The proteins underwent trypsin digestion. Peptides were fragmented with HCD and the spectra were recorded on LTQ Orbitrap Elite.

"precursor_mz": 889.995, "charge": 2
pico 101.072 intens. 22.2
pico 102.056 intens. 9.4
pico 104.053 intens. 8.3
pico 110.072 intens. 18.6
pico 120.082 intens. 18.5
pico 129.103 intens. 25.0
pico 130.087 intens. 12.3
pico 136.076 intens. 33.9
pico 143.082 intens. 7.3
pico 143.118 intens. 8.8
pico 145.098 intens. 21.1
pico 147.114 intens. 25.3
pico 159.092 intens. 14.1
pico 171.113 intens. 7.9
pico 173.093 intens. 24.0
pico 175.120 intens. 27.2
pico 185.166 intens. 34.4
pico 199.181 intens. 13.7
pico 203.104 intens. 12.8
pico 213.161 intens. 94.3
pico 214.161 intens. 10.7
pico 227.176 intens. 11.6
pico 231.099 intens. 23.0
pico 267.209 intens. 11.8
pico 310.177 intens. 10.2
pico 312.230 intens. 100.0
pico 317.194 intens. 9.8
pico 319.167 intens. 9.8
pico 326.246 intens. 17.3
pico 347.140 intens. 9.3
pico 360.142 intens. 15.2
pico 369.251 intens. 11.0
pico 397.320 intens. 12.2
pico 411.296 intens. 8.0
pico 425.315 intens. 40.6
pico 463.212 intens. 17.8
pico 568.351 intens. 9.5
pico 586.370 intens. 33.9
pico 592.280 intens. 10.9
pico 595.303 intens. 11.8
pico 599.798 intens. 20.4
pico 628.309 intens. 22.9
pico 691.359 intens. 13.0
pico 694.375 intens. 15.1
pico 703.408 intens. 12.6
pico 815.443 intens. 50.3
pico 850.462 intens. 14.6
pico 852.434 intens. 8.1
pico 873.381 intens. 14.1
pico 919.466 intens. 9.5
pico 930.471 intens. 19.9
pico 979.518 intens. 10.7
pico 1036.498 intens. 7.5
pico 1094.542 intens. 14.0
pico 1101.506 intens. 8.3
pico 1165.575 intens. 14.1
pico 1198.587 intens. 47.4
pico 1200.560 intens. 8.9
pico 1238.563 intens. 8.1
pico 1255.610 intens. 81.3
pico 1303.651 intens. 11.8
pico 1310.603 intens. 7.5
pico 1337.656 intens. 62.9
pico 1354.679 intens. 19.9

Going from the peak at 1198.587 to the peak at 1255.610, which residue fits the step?
Difference 57.023, in line with glycine (G) (residue mass 57.021).

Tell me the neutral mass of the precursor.
(m/z − 1.00728) × 2 = 1777.975 Da.

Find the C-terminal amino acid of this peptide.
That is arginine (R).

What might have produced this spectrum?
VLVLVGPGNN(+0.98)GGDGLVAAR (confident, 99%)

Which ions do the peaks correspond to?
312.230 = b3 | 213.161 = b2 | 1255.610 = y14 | 1337.656 = y15-NH3 | 815.443 = y9 | 1198.587 = y13 | 425.315 = b4 | 185.166 = a2 | 586.370 = y6 | 175.120 = y1 | 628.309 = y14^2 | 599.798 = y13^2 | 1354.679 = y15 | 930.471 = y10 | 326.246 = int LVL | 397.320 = a4 | 369.251 = int VLVG | 317.194 = y3 | 143.118 = int GL-CO | 171.113 = int GL | 143.082 = int AA

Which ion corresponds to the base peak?
The m/z 312.230 peak is b3, meaning the first 3 residues (VLV), charge 1+.

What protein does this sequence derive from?
NAD(P)H-hydrate epimerase (CAALFM_C102220CA, Q59VX9), residues 67 to 85.